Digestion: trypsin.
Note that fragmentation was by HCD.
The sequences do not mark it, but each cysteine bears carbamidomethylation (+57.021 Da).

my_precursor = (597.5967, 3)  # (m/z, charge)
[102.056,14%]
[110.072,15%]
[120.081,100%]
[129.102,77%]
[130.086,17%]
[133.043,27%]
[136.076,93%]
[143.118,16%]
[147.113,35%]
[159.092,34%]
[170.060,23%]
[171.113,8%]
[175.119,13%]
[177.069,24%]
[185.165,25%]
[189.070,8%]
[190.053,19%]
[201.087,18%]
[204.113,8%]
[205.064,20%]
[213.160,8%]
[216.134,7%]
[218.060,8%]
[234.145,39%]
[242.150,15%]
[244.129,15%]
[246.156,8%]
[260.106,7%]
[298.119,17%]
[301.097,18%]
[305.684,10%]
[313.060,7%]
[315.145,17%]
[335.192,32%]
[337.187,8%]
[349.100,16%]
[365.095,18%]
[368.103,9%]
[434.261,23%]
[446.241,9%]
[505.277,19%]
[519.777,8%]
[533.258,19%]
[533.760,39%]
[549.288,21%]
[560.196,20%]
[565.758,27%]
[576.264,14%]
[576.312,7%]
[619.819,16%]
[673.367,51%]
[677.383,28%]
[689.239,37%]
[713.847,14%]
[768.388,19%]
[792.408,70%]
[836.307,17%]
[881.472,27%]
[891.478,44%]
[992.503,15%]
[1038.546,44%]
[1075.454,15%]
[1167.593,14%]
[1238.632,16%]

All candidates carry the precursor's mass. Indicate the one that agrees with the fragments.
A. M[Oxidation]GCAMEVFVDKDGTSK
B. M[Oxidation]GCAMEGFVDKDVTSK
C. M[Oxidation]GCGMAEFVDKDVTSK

Selected: C, M[Oxidation]GCGMAEFVDKDVTSK. Per candidate, the matched b and y ions number 6 for A, 14 for B and 17 for C.

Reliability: 95%
Marked peaks: y1 +K at 147.113 | y2 +S at 234.145 | y3 +T at 335.192 | y4 +V at 434.261 | y5 +D at 549.288 | y6 +K at 677.383 | y7 +D at 792.408 | y8 +V at 891.478 | y8^2+ at 446.241 | y9 +F at 1038.546 | y9^2+ at 519.777 | y10 +E at 1167.593 | y11 +A at 1238.632 | y11^2+ at 619.819 | y13^2+ +GM at 713.847 | b2 +M[Oxidation]G at 205.064 | b3 +C at 365.095 | y1-H2O at 129.102 | y1-NH3 at 130.086 | y2-H2O at 216.134 | b3-CH4SO at 301.097 | b6-CH4SO at 560.196 | b7-CH4SO at 689.239 | b8-CH4SO at 836.307 | a2 at 177.069 | precursor-CH4SO^3+ at 576.264 | GM internal at 189.070 | AE internal at 201.087 | GC internal at 218.060 | DK internal at 244.129 | GMA internal at 260.106 | CGM internal at 349.100 | imm. E at 102.056 | imm. F at 120.081 | imm. C(cam) at 133.043